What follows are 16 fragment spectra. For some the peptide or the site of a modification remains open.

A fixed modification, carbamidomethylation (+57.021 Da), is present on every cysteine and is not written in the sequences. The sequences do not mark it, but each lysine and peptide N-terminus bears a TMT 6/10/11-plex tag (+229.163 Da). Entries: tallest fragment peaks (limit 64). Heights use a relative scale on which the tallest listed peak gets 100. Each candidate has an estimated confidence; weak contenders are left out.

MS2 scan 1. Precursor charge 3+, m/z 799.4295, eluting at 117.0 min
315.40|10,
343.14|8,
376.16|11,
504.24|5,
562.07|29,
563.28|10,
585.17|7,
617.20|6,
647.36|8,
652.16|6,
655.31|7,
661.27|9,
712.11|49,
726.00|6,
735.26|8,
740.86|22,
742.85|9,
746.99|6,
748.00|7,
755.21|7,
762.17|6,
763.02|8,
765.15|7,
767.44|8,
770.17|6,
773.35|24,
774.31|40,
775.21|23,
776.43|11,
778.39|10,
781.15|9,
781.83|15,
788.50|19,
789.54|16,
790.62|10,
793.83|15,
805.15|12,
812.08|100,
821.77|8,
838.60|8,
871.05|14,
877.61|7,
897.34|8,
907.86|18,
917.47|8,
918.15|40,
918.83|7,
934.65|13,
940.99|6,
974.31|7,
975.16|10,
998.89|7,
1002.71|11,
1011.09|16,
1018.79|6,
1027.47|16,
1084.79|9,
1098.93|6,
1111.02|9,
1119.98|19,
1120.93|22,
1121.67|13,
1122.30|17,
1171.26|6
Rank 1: ISVGSDADLVIWDPDSVK with a sodium ion in place of a proton (+21.982 Da) (unlocalised)
Estimated confidence: 40%
Observed mass: 2395.267 Da
Peak identities: 812.08 b13²⁺; 712.11 y10²⁺; 774.31 y5; 918.15 b15²⁺; 562.07 y3; 775.21 y5 13C; 788.50 b6; 1027.47 y17²⁺; 1011.09 b17²⁺; 934.65 y15²⁺; 805.15 y12²⁺; 376.16 y1; 343.14 b1; 974.31 b8

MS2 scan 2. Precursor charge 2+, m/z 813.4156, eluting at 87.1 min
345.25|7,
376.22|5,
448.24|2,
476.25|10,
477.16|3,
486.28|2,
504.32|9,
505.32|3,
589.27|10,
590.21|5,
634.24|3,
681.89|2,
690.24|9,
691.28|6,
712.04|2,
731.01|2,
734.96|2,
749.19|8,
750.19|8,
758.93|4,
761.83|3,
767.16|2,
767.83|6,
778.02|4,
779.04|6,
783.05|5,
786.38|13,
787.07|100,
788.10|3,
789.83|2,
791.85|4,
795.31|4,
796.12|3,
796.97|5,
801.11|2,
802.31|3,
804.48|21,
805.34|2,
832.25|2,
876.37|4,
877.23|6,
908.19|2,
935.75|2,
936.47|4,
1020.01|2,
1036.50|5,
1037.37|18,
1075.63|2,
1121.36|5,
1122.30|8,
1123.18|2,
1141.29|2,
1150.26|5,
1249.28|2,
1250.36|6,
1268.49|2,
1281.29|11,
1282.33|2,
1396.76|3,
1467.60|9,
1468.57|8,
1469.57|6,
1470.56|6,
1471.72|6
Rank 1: DMICWGEQK as its M+1 isotope
Estimated confidence: 99%
Modifications: only the fixed ones | Observed mass: 1624.817 Da (M+1 peak)
Peak identities: 476.25 b2; 589.27 b3; 690.24 y4; 504.32 y2; 749.19 b4; 345.25 b1; 1036.50 y6; 590.21 b3 13C; 376.22 y1; 1121.36 b7; 876.37 y5; 505.32 y2 13C; 477.16 b2 13C; 448.24 a2; 486.28 y2-H2O

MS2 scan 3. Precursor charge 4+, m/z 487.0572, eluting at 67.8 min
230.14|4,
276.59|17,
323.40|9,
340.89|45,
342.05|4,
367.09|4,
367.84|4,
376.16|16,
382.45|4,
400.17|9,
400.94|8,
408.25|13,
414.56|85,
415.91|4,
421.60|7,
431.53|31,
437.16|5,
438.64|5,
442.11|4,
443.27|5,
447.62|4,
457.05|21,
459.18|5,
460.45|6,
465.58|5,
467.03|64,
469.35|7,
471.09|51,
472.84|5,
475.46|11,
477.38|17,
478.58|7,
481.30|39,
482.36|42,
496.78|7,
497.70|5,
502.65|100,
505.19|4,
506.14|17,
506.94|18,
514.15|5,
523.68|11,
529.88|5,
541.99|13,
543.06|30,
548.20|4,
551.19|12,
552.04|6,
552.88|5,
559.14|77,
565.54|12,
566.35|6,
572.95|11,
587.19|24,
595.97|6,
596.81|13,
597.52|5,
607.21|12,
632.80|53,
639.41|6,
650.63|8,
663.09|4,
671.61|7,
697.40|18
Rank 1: AIHEFLAAQKK as its M+2 isotope
Estimated confidence: 98%
Modifications: only the fixed ones | Observed mass: 1944.200 Da (M+2 peak)
Peak identities: 502.65 y5²⁺; 414.56 b5²⁺; 559.14 y6²⁺; 632.80 y7²⁺; 471.09 b6²⁺; 340.89 b4²⁺; 482.36 precursor-H2O⁴⁺; 697.40 y8²⁺; 506.14 b7²⁺; 376.16 y1; 596.81 b9-H2O²⁺; 541.99 b8²⁺; 551.19 b3; 552.04 b3 13C

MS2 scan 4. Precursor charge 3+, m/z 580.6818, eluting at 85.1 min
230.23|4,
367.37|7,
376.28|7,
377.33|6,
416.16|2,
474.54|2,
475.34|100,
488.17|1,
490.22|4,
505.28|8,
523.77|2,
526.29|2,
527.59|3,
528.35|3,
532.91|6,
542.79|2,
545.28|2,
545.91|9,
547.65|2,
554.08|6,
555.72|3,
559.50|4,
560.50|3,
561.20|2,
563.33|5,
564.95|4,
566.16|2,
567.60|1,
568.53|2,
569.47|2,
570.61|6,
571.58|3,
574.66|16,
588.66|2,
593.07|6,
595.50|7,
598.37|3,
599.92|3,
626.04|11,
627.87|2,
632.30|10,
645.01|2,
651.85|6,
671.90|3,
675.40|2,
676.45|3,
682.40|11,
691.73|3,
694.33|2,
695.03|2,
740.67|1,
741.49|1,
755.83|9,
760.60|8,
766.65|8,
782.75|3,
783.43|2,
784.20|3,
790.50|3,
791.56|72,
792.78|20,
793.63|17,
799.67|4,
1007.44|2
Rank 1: FIWN(deam)SEKK
Estimated confidence: 98%
Modifications: deamidation on N4 | Observed mass: 1739.024 Da
Peak identities: 475.34 y4²⁺; 791.56 b4; 574.66 precursor-H2O³⁺; 626.04 y6²⁺; 682.40 y7²⁺; 376.28 y1; 532.91 y5²⁺; 676.45 b3

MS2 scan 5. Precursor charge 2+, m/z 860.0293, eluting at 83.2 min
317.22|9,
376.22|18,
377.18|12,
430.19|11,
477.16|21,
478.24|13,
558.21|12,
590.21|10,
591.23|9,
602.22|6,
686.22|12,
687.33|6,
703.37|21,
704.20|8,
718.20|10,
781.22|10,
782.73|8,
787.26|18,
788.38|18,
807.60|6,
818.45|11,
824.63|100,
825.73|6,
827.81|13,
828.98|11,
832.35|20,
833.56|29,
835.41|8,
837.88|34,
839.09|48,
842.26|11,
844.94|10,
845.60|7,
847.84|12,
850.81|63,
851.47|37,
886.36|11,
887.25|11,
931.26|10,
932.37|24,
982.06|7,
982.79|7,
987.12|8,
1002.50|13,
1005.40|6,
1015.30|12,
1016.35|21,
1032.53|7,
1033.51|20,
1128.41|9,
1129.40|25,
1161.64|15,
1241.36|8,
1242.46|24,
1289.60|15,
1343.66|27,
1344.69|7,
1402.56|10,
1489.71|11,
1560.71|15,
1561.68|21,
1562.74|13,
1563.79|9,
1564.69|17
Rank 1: SLQQTVELLTK as its M+1 isotope
Estimated confidence: 75%
Alternative assignments: SLQQ(deam)TVELLTK (confidence 20%)
Deamidation and a 13C precursor both add about 1 Da.
Observed mass: 1718.044 Da (M+1 peak)
Peak identities for the leading candidate: 850.81 precursor-H2O²⁺; 851.47 precursor-NH3²⁺; 477.16 y2; 703.37 y4; 832.35 y5; 376.22 y1; 787.26 b5; 1015.30 b7; 686.22 b4; 558.21 b3; 430.19 b2; 886.36 b6; 590.21 y3; 1128.41 b8; 704.20 y4 13C; 1032.53 y7; 687.33 b4 13C

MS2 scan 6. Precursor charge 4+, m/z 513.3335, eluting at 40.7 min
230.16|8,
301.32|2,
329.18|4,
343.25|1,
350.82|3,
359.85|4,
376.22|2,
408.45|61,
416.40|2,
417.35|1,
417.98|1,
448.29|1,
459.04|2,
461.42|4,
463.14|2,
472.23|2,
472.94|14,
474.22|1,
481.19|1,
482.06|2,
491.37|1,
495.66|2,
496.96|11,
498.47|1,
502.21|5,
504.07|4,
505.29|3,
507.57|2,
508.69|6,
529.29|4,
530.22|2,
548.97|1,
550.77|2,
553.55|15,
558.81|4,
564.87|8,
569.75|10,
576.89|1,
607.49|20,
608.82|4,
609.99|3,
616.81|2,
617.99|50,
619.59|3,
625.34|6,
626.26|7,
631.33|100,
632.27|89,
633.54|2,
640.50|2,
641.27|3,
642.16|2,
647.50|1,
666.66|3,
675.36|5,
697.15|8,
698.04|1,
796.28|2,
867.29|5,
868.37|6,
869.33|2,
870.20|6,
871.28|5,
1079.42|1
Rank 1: LKDELASTKK as its M+1 isotope
Estimated confidence: 99%
Modifications: only the fixed ones | Observed mass: 2049.305 Da (M+1 peak)
Peak identities: 408.45 b3²⁺; 617.99 y7²⁺; 553.55 y6²⁺; 472.94 b4²⁺; 496.96 y5²⁺; 569.75 y9³⁺; 564.87 b6²⁺; 508.69 precursor-H2O⁴⁺; 675.36 y8²⁺; 529.29 b5²⁺; 461.42 y4²⁺; 350.82 b2²⁺; 376.22 y1

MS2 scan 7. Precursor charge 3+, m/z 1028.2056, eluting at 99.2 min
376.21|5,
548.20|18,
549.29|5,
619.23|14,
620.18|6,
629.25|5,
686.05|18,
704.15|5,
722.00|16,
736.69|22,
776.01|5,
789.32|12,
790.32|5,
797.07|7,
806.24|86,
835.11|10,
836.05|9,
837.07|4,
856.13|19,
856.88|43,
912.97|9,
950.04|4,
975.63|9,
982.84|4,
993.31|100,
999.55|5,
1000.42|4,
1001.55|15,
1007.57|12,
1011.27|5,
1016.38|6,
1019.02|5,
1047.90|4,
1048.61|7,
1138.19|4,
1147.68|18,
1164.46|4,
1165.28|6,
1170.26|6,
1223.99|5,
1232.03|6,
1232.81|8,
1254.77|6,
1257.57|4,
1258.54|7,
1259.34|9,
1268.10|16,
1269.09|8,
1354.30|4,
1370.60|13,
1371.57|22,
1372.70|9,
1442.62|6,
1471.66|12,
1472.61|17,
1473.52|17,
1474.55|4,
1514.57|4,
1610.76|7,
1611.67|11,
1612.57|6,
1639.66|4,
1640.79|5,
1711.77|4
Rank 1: SNICMPDPLLTPAPEDIQAGLAGDK as its M+1 isotope
Estimated confidence: 65%
Alternative assignments: SN(deam)ICMPDPLLTPAPEDIQAGLAGDK (confidence 20%)
Deamidation and a 13C precursor both add about 1 Da.
Observed mass: 3081.595 Da (M+1 peak)
Peak identities for the leading candidate: 806.24 y14²⁺; 856.88 y15²⁺; 548.20 y3; 1268.10 b22²⁺; 722.00 y12²⁺; 619.23 y4; 1370.60 b10; 789.32 y6; 1471.66 b11; 912.97 y16²⁺; 1258.54 b22-H2O²⁺; 1610.76 y14; 1442.62 y12; 620.18 y4 13C; 1232.03 b21²⁺; 704.15 b4; 549.29 y3 13C; 376.21 y1; 790.32 y6 13C; 1639.66 b13; 1257.57 b9; 1711.77 y15

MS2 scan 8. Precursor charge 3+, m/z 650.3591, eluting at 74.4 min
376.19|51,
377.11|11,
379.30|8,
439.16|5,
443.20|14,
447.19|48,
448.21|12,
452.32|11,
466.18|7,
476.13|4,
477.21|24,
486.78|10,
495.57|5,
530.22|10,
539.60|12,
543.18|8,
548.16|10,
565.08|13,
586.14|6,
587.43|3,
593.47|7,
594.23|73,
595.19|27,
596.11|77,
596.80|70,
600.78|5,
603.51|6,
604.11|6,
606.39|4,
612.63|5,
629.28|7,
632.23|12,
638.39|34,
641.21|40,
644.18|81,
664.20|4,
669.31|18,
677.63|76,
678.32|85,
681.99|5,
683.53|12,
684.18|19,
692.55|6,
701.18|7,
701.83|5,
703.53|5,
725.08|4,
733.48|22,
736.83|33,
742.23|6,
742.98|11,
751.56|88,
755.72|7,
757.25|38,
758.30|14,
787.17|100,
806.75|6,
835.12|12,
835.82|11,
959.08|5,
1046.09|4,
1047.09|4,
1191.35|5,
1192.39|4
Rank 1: FVSQDTGNLYFAK as its M+1 isotope
Estimated confidence: 99%
Modifications: only the fixed ones | Observed mass: 1948.055 Da (M+1 peak)
Peak identities: 787.17 b12²⁺; 751.56 b11²⁺; 678.32 b10²⁺; 644.18 precursor-H2O³⁺; 596.11 b9²⁺; 594.23 y3; 376.19 y1; 447.19 y2; 757.25 y4; 736.83 y11²⁺; 595.19 y3 13C; 758.30 y4 13C; 539.60 b8²⁺; 379.30 y4²⁺; 629.28 y9²⁺; 742.23 b11-H2O²⁺; 1191.35 b9; 1192.39 b9 13C; 476.13 b2

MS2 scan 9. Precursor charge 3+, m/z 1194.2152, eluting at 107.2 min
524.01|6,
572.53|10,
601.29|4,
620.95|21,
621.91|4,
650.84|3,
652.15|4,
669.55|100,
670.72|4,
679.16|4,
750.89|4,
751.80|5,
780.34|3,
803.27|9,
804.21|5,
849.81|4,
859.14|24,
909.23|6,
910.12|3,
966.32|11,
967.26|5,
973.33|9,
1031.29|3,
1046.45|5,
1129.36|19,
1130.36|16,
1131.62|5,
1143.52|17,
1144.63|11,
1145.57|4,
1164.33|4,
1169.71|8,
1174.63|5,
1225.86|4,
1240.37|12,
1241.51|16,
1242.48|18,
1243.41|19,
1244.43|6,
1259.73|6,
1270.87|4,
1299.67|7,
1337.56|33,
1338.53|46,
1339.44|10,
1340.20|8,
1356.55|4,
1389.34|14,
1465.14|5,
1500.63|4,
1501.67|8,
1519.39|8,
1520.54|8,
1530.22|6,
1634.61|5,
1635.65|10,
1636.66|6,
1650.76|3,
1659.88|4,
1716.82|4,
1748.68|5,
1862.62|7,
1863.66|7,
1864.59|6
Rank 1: ELESDYYLGGYDIDSEYPPPHEEEFLSR as its M+2 isotope
Estimated confidence: 99%
Modifications: only the fixed ones | Observed mass: 3579.624 Da (M+2 peak)
Peak identities: 669.55 y11²⁺; 1338.53 b10-H2O; 1337.56 y11; 859.14 y14²⁺; 620.95 y10²⁺; 1129.36 b7; 1242.48 b8; 1143.52 y9; 1130.36 b7 13C; 1240.37 y10; 1144.63 y9 13C; 966.32 b6; 1339.44 b10-H2O 13C; 572.53 y9²⁺ or y14³⁺; 803.27 b5; 973.33 y16²⁺; 1169.71 b18²⁺; 1501.67 b11-H2O; 1862.62 b14; 1863.66 b14 13C; 909.23 y7; 1046.45 y8; 967.26 b6 13C; 1634.61 b12; 804.21 b5 13C; 1716.82 y14; 1356.55 b10; 601.29 b3; 849.81 y14-H2O²⁺; 750.89 y12²⁺; 1500.63 y12; 780.34 y6; 910.12 y7 13C

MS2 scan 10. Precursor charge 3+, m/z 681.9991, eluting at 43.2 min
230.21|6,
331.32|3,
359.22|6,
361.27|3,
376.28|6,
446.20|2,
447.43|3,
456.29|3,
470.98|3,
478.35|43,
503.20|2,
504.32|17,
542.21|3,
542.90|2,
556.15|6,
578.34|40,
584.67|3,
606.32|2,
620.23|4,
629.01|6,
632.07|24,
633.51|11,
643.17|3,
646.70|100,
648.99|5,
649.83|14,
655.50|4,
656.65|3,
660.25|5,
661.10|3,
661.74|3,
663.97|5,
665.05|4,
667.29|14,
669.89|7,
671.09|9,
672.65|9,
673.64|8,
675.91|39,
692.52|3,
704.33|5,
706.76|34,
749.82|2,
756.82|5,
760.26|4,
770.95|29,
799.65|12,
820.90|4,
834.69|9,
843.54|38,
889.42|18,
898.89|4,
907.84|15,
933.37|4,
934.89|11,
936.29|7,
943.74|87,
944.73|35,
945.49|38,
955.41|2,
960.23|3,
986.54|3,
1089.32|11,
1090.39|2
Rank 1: no reliable match
Observed mass: 2042.975 Da

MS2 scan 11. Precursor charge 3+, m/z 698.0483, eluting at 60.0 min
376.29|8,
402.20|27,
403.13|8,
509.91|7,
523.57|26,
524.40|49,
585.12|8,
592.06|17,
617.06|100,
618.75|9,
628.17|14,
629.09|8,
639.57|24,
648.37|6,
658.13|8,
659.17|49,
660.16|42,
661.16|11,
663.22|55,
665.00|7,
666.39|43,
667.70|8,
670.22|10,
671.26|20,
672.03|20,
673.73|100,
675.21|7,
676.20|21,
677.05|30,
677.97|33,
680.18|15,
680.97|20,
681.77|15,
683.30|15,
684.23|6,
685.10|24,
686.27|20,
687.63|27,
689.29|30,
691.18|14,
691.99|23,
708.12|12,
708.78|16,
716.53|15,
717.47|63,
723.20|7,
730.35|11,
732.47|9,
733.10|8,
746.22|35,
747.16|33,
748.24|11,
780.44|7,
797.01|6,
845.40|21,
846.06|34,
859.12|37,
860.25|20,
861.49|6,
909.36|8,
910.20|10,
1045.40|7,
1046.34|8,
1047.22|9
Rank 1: GDPEPAIHWISPEGK as its M+1 isotope
Estimated confidence: 99%
Modifications: only the fixed ones | Observed mass: 2091.123 Da (M+1 peak)
Peak identities: 673.73 b10²⁺; 617.06 b9²⁺; 659.17 y4; 859.12 y6; 746.22 y5; 402.20 b2; 523.57 b8²⁺ or y7²⁺; 845.40 y13²⁺; 860.25 y6 13C; 592.06 y8²⁺; 628.17 b4; 732.47 y11²⁺; 403.13 b2 13C; 376.29 y1; 1046.34 b8; 909.36 b7; 1045.40 y7; 723.20 y11-H2O²⁺; 797.01 y12²⁺; 648.37 y9²⁺

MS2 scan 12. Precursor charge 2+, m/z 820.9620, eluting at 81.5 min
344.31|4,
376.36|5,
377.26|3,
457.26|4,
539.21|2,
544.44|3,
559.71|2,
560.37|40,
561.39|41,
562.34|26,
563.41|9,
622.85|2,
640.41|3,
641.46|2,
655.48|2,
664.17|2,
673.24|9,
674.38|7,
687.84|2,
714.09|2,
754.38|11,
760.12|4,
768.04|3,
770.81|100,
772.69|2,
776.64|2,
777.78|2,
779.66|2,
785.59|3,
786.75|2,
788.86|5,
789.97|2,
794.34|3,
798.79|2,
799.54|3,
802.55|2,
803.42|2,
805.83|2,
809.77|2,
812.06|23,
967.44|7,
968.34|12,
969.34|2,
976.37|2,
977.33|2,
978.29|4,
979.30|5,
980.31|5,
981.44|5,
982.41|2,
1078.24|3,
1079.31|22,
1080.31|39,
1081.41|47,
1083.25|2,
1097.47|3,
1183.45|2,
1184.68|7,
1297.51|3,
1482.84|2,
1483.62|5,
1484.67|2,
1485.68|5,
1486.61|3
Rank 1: NLSEPVMTYK as its M+1 isotope
Estimated confidence: 99%
Modifications: only the fixed ones | Observed mass: 1639.909 Da (M+1 peak)
Peak identities: 754.38 y4-NH3; 673.24 b4; 967.44 y6; 376.36 y1; 457.26 b2; 344.31 b1; 640.41 y3; 544.44 b3; 655.48 b4-H2O; 539.21 y2; 641.46 y3 13C

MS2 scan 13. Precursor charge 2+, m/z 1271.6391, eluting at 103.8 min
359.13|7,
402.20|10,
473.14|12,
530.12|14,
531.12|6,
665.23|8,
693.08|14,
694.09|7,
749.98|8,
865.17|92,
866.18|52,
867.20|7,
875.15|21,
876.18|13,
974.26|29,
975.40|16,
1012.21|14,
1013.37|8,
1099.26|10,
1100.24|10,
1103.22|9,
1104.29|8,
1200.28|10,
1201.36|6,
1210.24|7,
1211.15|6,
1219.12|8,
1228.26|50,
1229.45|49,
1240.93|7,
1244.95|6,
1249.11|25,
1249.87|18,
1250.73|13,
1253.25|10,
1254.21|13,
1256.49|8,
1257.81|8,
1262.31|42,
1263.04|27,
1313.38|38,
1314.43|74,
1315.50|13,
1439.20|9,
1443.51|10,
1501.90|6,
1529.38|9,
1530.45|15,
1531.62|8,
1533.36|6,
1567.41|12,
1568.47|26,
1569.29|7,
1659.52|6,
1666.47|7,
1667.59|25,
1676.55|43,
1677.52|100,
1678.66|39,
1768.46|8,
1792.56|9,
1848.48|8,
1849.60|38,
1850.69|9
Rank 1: TAAGYGDFSEPLEVTTNTVPSR as its M+1 isotope
Estimated confidence: 95%
Modifications: only the fixed ones | Observed mass: 2541.264 Da (M+1 peak)
Peak identities: 865.17 b7; 866.18 b7 13C; 1228.26 b10; 1676.55 y15; 1313.38 y12; 974.26 y9; 875.15 y8; 975.40 y9 13C; 1012.21 b8; 530.12 b4; 693.08 b5; 876.18 y8 13C; 1567.41 b13; 473.14 b3; 1099.26 b9; 1200.28 a10; 1103.22 y10; 1529.38 y14; 1848.48 y17; 665.23 a5; 1013.37 b8 13C; 1104.29 y10 13C; 694.09 b5 13C; 1210.24 b10-H2O; 1666.47 b14; 359.13 y3; 1211.15 b10-H2O 13C; 531.12 b4 13C; 1659.52 y15-NH3

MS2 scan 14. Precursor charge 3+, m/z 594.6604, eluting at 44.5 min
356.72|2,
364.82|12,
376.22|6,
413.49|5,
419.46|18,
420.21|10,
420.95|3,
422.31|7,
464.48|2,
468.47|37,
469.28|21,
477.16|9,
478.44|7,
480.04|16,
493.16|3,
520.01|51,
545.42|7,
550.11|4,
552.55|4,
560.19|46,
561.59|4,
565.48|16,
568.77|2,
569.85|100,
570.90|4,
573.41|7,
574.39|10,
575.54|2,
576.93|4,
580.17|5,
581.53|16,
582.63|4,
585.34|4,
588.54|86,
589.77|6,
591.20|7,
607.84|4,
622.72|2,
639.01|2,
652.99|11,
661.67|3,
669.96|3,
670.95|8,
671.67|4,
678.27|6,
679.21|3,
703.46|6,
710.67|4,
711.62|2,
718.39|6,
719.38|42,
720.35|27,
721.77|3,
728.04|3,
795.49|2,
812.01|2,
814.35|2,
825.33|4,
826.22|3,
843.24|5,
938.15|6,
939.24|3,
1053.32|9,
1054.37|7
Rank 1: GEVYFIDHNTK as its M+1 isotope
Estimated confidence: 99%
Modifications: only the fixed ones | Observed mass: 1780.959 Da (M+1 peak)
Peak identities: 588.54 precursor-H2O³⁺; 364.82 y4²⁺; 652.99 b9²⁺; 1053.32 b7; 477.16 y2; 591.20 y3; 422.31 y5²⁺; 1054.37 b7 13C; 376.22 y1; 678.27 b4; 843.24 y5; 825.33 b5; 679.21 b4 13C

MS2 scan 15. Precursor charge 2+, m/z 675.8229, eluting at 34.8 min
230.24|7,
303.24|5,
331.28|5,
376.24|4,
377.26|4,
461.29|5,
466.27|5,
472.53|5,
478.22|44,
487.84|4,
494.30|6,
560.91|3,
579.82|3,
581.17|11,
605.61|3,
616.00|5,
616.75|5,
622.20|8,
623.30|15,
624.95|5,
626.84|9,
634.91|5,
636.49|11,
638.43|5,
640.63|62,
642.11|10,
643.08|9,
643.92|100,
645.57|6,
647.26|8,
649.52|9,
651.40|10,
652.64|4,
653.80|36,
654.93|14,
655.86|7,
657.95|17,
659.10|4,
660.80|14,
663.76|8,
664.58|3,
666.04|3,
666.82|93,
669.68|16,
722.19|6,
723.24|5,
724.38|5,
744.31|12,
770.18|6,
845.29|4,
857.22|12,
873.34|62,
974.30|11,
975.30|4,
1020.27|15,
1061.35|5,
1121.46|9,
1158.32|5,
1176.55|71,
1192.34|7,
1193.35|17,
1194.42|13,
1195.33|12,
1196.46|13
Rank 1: TYSYETSDR
Estimated confidence: 99%
Modifications: only the fixed ones | Observed mass: 1349.631 Da
Peak identities: 666.82 precursor-H2O²⁺; 1176.55 b8; 873.34 b5; 478.22 y4; 1020.27 y8; 744.31 b4; 857.22 y7; 581.17 b3; 974.30 b6; 770.18 y6; 494.30 b2; 1158.32 b8-H2O; 466.27 a2; 331.28 b1; 303.24 a1; 1061.35 b7; 845.29 a5; 975.30 b6 13C

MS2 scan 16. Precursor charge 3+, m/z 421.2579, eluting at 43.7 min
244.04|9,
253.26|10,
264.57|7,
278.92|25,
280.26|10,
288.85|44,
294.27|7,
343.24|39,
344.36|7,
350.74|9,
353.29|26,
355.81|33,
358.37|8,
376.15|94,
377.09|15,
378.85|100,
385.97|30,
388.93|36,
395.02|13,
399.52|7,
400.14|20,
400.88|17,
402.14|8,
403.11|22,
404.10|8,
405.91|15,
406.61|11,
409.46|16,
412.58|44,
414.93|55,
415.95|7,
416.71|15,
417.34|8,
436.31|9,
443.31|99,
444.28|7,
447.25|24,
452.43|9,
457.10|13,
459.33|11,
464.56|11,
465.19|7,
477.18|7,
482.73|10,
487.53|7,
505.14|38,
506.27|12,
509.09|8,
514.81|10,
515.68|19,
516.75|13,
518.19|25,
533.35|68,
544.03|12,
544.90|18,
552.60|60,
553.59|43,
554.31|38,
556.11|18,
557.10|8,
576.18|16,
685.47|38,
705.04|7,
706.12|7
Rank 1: QVVEAEK as its M+1 isotope
Estimated confidence: 98%
Modifications: only the fixed ones | Observed mass: 1260.752 Da (M+1 peak)
Peak identities: 378.85 b5²⁺; 443.31 b6²⁺; 376.15 y1; 414.93 precursor-H2O³⁺; 343.24 b4²⁺; 505.14 y2; 685.47 b4; 353.29 y4²⁺; 556.11 b3; 576.18 y3; 377.09 y1 13C; 457.10 b2; 506.27 y2 13C; 452.43 y6²⁺; 557.10 b3 13C

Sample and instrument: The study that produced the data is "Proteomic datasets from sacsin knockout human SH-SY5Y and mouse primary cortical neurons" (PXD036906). Material from Mus musculus was analysed. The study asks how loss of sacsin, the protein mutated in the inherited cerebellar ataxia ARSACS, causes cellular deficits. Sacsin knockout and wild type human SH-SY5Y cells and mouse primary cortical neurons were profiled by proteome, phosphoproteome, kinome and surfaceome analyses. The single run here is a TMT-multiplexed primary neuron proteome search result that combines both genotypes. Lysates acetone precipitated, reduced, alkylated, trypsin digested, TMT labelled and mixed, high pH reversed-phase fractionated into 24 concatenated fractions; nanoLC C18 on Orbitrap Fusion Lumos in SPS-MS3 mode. Digestion: trypsin. Fragmentation used: CID. Fragment masses are of low resolution, good to about 0.5 m/z.